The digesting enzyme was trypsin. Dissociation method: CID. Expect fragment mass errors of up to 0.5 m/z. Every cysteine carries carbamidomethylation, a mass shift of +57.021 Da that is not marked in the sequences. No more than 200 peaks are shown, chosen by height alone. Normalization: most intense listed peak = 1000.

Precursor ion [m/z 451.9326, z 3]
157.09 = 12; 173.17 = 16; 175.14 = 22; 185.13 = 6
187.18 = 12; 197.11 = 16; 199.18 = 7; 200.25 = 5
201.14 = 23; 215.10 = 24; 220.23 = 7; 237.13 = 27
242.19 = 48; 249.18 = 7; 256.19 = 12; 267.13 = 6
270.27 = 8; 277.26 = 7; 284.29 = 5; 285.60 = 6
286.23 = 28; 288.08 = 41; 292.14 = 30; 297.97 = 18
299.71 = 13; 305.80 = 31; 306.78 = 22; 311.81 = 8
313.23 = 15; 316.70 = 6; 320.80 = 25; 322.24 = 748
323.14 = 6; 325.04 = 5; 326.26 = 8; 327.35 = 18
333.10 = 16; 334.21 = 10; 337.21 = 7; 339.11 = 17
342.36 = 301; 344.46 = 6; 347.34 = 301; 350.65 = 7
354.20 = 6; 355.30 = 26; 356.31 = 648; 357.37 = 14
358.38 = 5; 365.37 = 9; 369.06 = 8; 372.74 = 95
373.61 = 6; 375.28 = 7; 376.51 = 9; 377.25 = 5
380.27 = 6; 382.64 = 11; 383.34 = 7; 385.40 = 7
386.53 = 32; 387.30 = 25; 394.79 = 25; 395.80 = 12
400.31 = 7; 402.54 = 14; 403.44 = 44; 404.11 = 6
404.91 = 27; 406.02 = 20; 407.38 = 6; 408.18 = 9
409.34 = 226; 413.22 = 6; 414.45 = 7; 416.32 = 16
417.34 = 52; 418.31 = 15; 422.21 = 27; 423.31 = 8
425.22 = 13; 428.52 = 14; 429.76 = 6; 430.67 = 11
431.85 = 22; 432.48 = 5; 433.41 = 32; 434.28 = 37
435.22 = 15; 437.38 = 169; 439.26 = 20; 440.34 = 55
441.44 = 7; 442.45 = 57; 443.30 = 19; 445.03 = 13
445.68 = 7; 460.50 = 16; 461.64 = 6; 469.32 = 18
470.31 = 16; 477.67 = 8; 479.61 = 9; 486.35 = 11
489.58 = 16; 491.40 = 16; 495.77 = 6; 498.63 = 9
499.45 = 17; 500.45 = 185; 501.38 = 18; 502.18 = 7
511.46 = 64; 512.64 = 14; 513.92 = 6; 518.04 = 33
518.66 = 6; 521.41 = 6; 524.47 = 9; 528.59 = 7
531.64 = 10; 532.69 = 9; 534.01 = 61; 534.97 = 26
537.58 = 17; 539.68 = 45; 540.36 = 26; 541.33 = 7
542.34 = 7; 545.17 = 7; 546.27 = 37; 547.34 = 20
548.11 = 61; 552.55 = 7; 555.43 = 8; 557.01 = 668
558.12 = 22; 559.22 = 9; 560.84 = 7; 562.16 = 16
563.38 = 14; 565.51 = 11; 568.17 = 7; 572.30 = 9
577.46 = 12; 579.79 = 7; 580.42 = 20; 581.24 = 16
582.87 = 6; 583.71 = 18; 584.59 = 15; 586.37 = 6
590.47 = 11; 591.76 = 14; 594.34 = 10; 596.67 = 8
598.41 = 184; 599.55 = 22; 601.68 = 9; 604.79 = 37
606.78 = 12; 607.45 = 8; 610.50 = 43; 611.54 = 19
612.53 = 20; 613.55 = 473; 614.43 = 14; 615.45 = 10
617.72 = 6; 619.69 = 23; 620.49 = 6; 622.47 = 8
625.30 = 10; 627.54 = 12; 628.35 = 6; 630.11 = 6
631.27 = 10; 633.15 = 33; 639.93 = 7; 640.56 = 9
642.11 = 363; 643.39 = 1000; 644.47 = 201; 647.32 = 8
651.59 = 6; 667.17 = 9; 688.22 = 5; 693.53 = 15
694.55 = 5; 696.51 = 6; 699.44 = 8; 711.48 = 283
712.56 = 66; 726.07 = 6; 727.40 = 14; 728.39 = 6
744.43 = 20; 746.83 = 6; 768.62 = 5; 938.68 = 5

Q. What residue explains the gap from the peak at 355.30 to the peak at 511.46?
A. Between the peaks lies a gap of 156.16, matching arginine (R), for which the residue mass is 156.10.

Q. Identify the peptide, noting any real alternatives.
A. AGLIRVTPEELR
Confidence in the match: firm

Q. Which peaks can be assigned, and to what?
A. 643.39 y5; 322.24 y5^2+; 557.01 y9^2+; 356.31 b7^2+; 613.55 y10^2+; 642.11 y11^2+; 347.34 b7-H2O^2+; 711.48 b7; 409.34 y10^3+; 644.47 y5 iso1; 500.45 y8^2+; 372.74 y6^2+; 712.56 b7 iso1; 511.46 b5; 534.01 b10^2+; 417.34 y3; 242.19 b3; 610.50 b6; 546.27 y4; 305.80 b6^2+; 404.91 b8^2+; 355.30 b4; 175.14 y1; 611.54 b6 iso1; 418.31 y3 iso1; 512.64 b5 iso1

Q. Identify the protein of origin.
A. Protein YukE (yukE, C0SP85), residues 2 to 13.

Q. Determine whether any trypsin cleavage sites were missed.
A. 1 in total, after R5.